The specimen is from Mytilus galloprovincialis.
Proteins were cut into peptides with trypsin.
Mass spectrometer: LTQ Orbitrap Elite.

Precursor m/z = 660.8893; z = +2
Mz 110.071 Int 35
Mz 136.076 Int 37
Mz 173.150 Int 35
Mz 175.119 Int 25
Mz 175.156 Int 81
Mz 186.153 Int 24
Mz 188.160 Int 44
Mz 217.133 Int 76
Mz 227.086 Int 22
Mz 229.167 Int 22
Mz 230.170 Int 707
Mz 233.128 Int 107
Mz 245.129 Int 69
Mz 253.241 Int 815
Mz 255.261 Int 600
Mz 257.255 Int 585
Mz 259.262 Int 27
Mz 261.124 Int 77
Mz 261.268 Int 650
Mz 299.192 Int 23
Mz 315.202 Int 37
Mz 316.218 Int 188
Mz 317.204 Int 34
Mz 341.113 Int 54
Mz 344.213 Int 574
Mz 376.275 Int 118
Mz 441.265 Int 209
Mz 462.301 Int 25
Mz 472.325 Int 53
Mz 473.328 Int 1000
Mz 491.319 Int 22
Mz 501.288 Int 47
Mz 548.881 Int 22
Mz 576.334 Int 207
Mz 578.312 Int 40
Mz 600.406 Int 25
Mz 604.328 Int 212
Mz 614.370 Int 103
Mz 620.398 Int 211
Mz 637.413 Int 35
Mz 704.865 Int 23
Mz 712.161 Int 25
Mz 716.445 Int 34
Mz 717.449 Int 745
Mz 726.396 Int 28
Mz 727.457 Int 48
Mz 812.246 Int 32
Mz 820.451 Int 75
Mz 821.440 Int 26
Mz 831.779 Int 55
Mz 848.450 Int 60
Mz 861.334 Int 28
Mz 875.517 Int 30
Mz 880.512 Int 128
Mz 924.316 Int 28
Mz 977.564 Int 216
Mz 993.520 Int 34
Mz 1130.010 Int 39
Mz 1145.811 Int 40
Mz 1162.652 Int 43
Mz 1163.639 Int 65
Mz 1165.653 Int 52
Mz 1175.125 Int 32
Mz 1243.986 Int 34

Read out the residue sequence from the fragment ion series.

The neutral mass is 1319.764 Da for the 2+ precursor at m/z 660.8893.

From a start of water plus a proton (19.018), the y ions read from the C-terminal end:
y1 376.275: +357.257 = K(+229.16)
y2 473.328: +97.053 = P
y3 620.398: +147.070 = F
y4 717.449: +97.051 = P
y5 880.512: +163.063 = Y
y6 977.564: +97.052 = P
From: last y ion; to: whole peptide (MH+); difference: 343.21 = N with the terminal +229.16

b series from the N-terminal end, starting value H+ (1.007):
b1 344.213: +343.206 = N with the terminal +229.16
b2 441.265: +97.052 = P
b3 604.328: +163.063 = Y
b5 848.450: +244.122 = tentatively F + P, or L/I + M, order unknown
From the final b ion to the full peptide (MH+, water subtracted): 454.31 = tentatively K(+229.16) + P, order unknown

The spectrum matches [TMT6plex]-NPYPFPK[TMT6plex], whose calculated mass is 1319.764 Da.

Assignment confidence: 0.99
Peak labels:
y1	376.275
y2	473.328
y3	620.398
y4	717.449
y5	880.512
y6	977.564
b1	344.213
b2	441.265
b3	604.328
b5	848.450
a1	316.218
a3	576.334
a5	820.451
PF-CO internal	217.133
PY-CO internal	233.128
PF internal	245.129
PY internal	261.124
Y immonium	136.076
whole tag	230.170